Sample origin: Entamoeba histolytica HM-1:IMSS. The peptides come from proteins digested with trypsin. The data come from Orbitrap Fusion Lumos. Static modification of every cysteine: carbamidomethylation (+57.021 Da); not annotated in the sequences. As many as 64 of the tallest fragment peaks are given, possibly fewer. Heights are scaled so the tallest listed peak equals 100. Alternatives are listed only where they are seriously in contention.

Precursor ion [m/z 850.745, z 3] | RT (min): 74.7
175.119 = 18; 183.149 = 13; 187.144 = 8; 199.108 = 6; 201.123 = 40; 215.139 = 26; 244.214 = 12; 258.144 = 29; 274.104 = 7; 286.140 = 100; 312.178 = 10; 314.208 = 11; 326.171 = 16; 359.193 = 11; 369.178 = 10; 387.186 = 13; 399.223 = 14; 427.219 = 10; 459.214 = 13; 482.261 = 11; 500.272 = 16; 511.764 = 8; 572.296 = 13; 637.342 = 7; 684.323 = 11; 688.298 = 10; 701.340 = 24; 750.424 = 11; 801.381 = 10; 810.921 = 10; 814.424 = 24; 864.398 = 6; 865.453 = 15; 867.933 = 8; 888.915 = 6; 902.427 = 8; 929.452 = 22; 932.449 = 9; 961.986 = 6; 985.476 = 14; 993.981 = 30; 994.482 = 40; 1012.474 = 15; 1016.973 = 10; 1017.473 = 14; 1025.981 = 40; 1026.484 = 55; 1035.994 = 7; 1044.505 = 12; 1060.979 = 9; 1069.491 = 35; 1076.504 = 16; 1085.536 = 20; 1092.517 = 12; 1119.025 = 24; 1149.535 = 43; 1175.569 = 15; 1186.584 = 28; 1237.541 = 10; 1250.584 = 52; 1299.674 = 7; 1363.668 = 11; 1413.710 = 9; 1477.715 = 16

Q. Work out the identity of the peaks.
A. 175.119 [y1] | 312.178 [y2] | 459.214 [y3] | 572.296 [y4] | 701.340 [y5] | 814.424 [y6] | 929.452 [y7] | 1092.517 [y8] | 1149.535 [y9] | 1250.584 [y10] | 1363.668 [y11] | 1477.715 [y12] | 1025.981 [y17^2] | 1076.504 [y18^2] | 286.140 [b3] | 399.223 [b4] | 500.272 [b5] | 637.342 [y5-CH4SO] | 750.424 [y6-CH4SO] | 865.453 [y7-CH4SO] | 1085.536 [y9-CH4SO] | 1186.584 [y10-CH4SO] | 1299.674 [y11-CH4SO] | 1413.710 [y12-CH4SO] | 993.981 [y17-CH4SO^2] | 1016.973 [y17-H2O^2] | 1017.473 [y17-NH3^2] | 1044.505 [y18-CH4SO^2] | 482.261 [b5-H2O] | 258.144 [a3] | 187.144 [int(IT-CO)] | 199.108 [int(TP)] | 215.139 [int(IT)] | 326.171 [int(PLD)] | 427.219 [int(TPLD)] | 688.298 [int(PLDTM(ox)N)] | 994.482 [y17-CH4SO^2 iso1] | 1026.484 [y17^2 iso1]

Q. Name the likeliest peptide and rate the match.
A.
1. DGIITPLDTM(ox)NLTGYDIEIM(ox)HR: 99%

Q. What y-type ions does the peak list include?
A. y1, y2, y3, y4, y5, y6, y7, y8, y9, y10, y11, y12, y17 and y18.